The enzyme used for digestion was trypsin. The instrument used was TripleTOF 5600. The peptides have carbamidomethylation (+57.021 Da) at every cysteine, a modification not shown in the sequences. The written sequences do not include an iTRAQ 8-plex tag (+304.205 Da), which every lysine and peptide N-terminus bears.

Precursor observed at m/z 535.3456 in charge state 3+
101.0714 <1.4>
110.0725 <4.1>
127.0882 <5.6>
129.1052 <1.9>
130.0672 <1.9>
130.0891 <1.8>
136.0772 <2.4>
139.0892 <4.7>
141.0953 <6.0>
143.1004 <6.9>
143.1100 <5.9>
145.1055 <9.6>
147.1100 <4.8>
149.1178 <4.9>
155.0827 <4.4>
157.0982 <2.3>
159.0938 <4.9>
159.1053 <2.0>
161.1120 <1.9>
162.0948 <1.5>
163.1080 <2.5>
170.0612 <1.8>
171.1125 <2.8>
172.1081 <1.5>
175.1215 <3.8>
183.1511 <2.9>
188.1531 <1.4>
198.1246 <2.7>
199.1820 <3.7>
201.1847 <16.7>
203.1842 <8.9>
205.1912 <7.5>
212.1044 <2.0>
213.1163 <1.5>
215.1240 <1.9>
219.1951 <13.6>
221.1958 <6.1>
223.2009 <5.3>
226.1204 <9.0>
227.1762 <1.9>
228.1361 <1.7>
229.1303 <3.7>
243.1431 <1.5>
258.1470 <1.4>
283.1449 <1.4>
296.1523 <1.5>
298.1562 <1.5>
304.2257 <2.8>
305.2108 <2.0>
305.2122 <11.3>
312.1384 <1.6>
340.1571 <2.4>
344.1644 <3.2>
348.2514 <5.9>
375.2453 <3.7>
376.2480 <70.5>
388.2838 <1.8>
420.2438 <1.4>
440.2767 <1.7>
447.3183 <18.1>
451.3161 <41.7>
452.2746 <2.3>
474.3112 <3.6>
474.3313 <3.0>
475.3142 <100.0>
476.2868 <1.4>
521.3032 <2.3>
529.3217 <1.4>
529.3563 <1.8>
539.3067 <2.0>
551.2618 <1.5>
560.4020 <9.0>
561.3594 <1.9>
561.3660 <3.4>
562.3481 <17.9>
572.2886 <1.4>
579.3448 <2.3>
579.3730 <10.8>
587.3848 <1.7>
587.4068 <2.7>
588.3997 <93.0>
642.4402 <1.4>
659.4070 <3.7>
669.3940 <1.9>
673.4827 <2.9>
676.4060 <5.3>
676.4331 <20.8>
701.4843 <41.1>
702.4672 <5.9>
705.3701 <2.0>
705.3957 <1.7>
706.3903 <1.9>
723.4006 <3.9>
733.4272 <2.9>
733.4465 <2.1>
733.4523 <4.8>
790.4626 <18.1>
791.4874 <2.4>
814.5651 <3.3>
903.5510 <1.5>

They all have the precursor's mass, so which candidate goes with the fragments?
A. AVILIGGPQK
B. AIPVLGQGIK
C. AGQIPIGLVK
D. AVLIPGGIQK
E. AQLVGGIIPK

Final answer: A, AVILIGGPQK. Looking at matched b and y ions, we get 12 for A, 3 for B, 2 for C, 9 for D and 2 for E.

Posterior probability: 0.99
Ion assignments:
451.3161  y1
579.3730  y2
676.4331  y3
733.4523  y4
790.4626  y5
903.5510  y6
452.2746  y6^2
376.2480  b1
475.3142  b2
588.3997  b3
701.4843  b4
814.5651  b5
561.3660  y2-18
562.3481  y2-17
659.4070  y3-17
348.2514  a1
447.3183  a2
560.4020  a3
673.4827  a4
171.1125  internal-IG
227.1762  internal-IL
340.1571  internal-GGPQ
101.0714  imm(Q)
305.2108  whole tag